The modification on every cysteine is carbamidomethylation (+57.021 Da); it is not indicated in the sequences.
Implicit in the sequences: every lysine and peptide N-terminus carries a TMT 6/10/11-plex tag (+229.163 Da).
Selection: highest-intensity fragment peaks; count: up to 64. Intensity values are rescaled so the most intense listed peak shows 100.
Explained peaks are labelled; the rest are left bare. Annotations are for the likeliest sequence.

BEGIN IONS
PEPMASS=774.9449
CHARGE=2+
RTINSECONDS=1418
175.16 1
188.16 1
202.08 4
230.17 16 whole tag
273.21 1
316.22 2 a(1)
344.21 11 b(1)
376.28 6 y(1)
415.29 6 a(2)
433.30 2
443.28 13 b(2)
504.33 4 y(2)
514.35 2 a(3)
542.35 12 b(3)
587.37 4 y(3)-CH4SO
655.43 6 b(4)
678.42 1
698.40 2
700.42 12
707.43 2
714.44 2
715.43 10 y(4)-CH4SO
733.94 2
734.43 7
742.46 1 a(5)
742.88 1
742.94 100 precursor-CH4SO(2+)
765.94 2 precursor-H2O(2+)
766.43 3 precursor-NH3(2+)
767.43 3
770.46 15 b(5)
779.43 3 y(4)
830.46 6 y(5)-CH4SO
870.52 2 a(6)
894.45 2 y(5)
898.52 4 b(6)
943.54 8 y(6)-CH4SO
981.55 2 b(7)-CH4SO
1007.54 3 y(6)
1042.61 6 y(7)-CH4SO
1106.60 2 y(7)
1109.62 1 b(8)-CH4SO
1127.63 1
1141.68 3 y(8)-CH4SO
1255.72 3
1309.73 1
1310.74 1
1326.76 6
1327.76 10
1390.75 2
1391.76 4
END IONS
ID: NVVLDQM(ox)QK [0.99]
PTMs: oxidation on M7
Molecular formula: C61[13C]8H119N15[15N]2O20S
Precursor error: +0.3 ppm
Explained intensity: 78%
Bond coverage: 8 of 8
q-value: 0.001

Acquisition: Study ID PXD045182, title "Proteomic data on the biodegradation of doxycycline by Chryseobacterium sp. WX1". This sample is of Chryseobacterium sp. P567 origin. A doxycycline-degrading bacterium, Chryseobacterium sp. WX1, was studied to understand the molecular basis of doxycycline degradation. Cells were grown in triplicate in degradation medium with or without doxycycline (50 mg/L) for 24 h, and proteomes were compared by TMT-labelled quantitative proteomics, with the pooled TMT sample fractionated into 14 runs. The peptides result from digestion with trypsin. Acquisition details: instrument Orbitrap Exploris 480, fragmentation HCD.